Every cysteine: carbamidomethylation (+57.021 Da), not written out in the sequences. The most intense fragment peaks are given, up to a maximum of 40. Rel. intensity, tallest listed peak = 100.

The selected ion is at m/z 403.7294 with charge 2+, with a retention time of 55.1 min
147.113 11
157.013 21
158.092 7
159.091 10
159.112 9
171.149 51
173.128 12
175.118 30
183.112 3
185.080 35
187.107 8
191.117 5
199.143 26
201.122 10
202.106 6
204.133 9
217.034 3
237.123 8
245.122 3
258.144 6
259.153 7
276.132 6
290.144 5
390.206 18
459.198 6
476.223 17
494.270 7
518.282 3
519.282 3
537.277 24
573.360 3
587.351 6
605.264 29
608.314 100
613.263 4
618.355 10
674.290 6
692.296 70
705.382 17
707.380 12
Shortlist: {"VVAFGASR": "99%"}
Molecular formula: C36H59N11O10 | Calculated monoisotopic mass: 805.4446 Da | Precursor mass error: -0.5 ppm | Matched intensity: 44% | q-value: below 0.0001 | Source protein: PilC bacterial type II secretion system protein (pilC, Q6MMW2) | Species: Bdellovibrio bacteriovorus
Assigned peaks:
158.092 → y1-NH3
171.149 → a2
175.118 → y1
199.143 → b2
245.122 → y2-NH3
276.132 → internal-AFG
390.206 → y4
537.277 → y5
608.314 → y6
707.380 → y7

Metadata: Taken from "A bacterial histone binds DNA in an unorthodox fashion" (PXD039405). Recorded for this sample: organism: Bdellovibrio bacteriovorus; material: cells; extract: whole cell extract; method: Q Exactive, HCD, 120 min gradient. Proteolysis: trypsin. Fragmentation: HCD.